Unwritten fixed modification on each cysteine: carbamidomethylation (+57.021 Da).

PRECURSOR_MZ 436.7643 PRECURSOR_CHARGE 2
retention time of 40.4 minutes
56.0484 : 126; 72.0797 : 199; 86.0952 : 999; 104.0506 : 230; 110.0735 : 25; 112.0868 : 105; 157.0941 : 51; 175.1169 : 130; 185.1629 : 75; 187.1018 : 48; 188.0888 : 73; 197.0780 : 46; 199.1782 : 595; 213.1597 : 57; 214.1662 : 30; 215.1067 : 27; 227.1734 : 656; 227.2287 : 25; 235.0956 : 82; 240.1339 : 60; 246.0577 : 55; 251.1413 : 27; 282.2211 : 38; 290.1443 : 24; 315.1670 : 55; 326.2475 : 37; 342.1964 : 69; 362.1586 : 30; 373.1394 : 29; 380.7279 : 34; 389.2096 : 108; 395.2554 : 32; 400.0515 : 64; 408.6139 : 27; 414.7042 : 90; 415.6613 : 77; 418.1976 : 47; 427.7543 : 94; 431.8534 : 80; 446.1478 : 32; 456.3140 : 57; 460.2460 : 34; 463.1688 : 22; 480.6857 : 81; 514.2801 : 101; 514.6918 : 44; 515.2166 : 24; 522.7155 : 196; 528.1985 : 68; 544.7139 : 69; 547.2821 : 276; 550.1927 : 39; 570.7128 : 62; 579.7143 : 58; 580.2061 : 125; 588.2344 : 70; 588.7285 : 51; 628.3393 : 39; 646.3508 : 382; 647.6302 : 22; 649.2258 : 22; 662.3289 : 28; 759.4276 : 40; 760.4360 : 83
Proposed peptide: LLVSAVDR
Estimated confidence: very high
Chemical formula: C38H69N11O12
Calculated mass: 871.5127 Da
Mass error: +1.5 ppm
Bonds covered: 7 of 7
Protein match: Saccharopine dehydrogenase (HFX_6053, I3RAC0)
Position in protein: 258-265
Residues the ladder does not order: none
Annotated peaks:
y1	175.1169
y2	290.1443
y3	389.2096
y4	460.2460
y5	547.2821
y6	646.3508
y7	759.4276
b2	227.1734
b3	326.2475
y6-18	628.3393
y6-17^2	315.1670
b4-18	395.2554
a2	199.1782
p-18^2	427.7543
internal LV-28	185.1629
internal LV	213.1597
imm V	72.0797
imm L/I	86.0952
imm R-17	112.0868

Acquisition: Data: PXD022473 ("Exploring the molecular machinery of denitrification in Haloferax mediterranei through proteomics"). The sample was taken from Haloferax mediterranei ATCC 33500. The protein sample was treated with trypsin for digestion. The technique used to fragment the peptides was CID.